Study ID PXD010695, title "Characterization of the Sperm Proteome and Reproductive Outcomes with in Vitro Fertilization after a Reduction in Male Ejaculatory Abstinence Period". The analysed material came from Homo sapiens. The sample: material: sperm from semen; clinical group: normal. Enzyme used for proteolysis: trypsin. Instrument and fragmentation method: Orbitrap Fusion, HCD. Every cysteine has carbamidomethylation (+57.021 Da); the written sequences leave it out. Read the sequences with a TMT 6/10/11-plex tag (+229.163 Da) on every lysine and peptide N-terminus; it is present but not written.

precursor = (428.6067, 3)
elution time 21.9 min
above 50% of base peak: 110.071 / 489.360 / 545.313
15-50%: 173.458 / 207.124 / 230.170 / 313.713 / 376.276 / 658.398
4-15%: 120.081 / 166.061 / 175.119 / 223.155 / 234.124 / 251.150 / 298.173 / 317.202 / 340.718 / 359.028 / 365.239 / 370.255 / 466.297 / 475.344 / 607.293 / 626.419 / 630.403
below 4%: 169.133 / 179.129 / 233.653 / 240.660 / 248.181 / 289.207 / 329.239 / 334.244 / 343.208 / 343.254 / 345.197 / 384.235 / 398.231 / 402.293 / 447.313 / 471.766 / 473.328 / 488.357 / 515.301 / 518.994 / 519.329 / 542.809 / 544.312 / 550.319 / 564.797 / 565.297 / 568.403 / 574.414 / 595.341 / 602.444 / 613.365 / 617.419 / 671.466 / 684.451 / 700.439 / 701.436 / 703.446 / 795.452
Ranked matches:
  SIDIHLK 0.95
Modified residues: only the fixed ones
Theoretical neutral mass: 1282.8015 Da
Error: -2.5 ppm
Share of listed intensity explained: 68%
Cleavages seen: 5 of 6
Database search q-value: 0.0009
Protein match: Kinesin-like protein KIF9 (KIF9, Q9HAQ2)
Position in protein: 32-38
Species: Homo sapiens
Stretches of unproven order: I2-D3
Peak identities: y1 = 376.276 | y2 = 489.360 | y3 = 626.419 | y3^2 = 313.713 | y4^2 = 370.255 | b1 = 317.202 | b3 = 545.313 | b4 = 658.398 | b5 = 795.452 | b5^2 = 398.231 | a1 = 289.207 | a2 = 402.293 | a4 = 630.403 | int IH-28 = 223.155 | int IH = 251.150 | H immonium = 110.071 | whole tag = 230.170